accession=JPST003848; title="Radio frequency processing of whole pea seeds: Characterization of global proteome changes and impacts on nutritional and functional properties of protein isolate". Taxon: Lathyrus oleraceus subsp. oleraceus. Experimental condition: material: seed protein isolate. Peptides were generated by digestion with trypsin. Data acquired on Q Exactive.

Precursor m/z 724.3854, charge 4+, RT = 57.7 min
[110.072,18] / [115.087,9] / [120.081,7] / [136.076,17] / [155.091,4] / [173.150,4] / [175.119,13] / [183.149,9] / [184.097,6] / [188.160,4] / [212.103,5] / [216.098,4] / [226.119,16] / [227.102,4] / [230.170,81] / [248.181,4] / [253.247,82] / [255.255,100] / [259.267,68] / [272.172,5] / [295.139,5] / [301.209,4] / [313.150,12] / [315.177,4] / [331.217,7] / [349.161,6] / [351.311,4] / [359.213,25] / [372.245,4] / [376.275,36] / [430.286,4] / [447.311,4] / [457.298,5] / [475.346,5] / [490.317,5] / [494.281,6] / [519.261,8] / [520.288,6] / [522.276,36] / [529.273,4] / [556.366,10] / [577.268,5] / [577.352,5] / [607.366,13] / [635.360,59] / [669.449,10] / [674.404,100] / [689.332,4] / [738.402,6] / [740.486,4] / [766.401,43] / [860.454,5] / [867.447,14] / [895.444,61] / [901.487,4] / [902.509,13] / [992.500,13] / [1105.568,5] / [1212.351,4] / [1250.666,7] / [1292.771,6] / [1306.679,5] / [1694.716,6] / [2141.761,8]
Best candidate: (+229.16)-EYLMEPLPQSINPNHK(+100.02)PSNK(+229.16)
Confidence: probable
PTMs: a TMT 6/10/11-plex tag on the N-terminus, succinylation on K16 and a TMT 6/10/11-plex tag on K20
Monoisotopic mass: 2893.5050 Da
Bonds covered: 14 of 19
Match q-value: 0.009
Protein match: NADPH-dependent aldehyde reductase 1 (KIW84_040221, A0A9D4X4R2)
Location: 20-39
Organism: Pisum sativum
Residues whose order the peaks leave open: P8-N12, P13-N14
Ions assigned:
[110.072,18] "imm(H)" / [115.087,9] "unassigned" / [120.081,7] "unassigned" / [136.076,17] "imm(Y)" / [155.091,4] "unassigned" / [173.150,4] "unassigned" / [175.119,13] "unassigned" / [183.149,9] "unassigned" / [184.097,6] "unassigned" / [188.160,4] "unassigned" / [212.103,5] "internal-NP" / [216.098,4] "internal-QS" / [226.119,16] "internal-PQ" / [227.102,4] "internal-EP" / [230.170,81] "tag ion" / [248.181,4] "unassigned" / [253.247,82] "unassigned" / [255.255,100] "unassigned" / [259.267,68] "unassigned" / [272.172,5] "unassigned" / [295.139,5] "internal-PQS-H2O" / [301.209,4] "unassigned" / [313.150,12] "internal-PQS" / [315.177,4] "unassigned" / [331.217,7] "a1" / [349.161,6] "internal-PNH" / [351.311,4] "unassigned" / [359.213,25] "b1" / [372.245,4] "unassigned" / [376.275,36] "y1" / [430.286,4] "unassigned" / [447.311,4] "unassigned" / [457.298,5] "unassigned" / [475.346,5] "unassigned" / [490.317,5] "y2" / [494.281,6] "a2" / [519.261,8] "unassigned" / [520.288,6] "y6^2" / [522.276,36] "b2" / [529.273,4] "unassigned" / [556.366,10] "unassigned" / [577.268,5] "internal-PNHK(+100.02)" / [577.352,5] "y3" / [607.366,13] "a3" / [635.360,59] "b3" / [669.449,10] "unassigned" / [674.404,100] "y4" / [689.332,4] "unassigned" / [738.402,6] "a4" / [740.486,4] "unassigned" / [766.401,43] "b4" / [860.454,5] "unassigned" / [867.447,14] "a5" / [895.444,61] "b5" / [901.487,4] "unassigned" / [902.509,13] "y5" / [992.500,13] "b6" / [1105.568,5] "b7" / [1212.351,4] "unassigned" / [1250.666,7] "y8" / [1292.771,6] "unassigned" / [1306.679,5] "unassigned" / [1694.716,6] "unassigned" / [2141.761,8] "unassigned"